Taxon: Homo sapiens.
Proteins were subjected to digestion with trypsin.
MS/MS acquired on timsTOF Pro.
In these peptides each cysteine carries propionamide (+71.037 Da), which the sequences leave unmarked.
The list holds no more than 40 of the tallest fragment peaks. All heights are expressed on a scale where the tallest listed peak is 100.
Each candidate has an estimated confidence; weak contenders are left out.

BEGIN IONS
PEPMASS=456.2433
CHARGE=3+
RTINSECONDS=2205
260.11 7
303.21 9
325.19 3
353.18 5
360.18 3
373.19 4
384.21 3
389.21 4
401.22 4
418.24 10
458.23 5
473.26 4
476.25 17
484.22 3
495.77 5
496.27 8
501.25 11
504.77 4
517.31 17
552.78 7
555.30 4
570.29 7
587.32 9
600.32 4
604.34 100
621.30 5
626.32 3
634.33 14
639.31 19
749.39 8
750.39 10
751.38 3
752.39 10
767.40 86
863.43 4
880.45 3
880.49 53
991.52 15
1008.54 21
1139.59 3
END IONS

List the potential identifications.
VGAMQLYSVDRK
Probability: 99%

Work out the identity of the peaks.
260.11 -> internal-MQ, 303.21 -> y2, 373.19 -> internal-MQL, 384.21 -> y6(2+), 401.22 -> y3-17, 418.24 -> y3, 458.23 -> internal-SVDR, 495.77 -> y8-18(2+), 496.27 -> y8-17(2+), 504.77 -> y8(2+), 517.31 -> y4, 570.29 -> y9(2+), 587.32 -> y5-17, 600.32 -> b6, 604.34 -> y5, 634.33 -> y11(2+), 749.39 -> y6-18, 750.39 -> y6-17, 767.40 -> y6, 880.49 -> y7, 991.52 -> y8-17, 1008.54 -> y8, 1139.59 -> y9

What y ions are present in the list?
y2, y3, y4, y5, y6, y7, y8, y9 and y11.

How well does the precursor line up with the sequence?
+0.4 ppm, based on a calculated m/z of 456.2431.